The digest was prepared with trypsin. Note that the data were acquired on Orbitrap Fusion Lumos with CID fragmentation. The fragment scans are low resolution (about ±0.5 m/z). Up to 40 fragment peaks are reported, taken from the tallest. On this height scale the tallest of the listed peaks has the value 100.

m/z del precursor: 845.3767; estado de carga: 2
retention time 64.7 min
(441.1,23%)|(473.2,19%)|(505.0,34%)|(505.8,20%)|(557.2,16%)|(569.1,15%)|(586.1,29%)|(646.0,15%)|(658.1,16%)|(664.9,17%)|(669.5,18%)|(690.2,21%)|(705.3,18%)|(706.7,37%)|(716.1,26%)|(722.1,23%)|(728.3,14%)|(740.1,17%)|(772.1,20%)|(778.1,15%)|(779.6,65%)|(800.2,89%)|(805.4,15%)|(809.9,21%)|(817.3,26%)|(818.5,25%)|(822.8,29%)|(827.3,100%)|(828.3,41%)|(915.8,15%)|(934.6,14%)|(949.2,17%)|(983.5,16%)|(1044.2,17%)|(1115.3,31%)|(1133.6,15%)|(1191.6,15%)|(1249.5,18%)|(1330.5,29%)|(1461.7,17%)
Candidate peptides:
1. MPMSQAQEAFQMYK (0.99)
Monoisotopic mass: 1688.7361 Da
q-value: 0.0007
Neutral mass: 1688.739 Da
Annotation:
* 441.1 = y3+
* 557.2 = b5-H2O+
* 569.1 = y4+
* 646.0 = b6+
* 716.1 = y5+
* 779.6 = y13++
* 1044.2 = y8+
* 1115.3 = y9+
* 1249.5 = b11+
* 1330.5 = y11+
* 1461.7 = y12+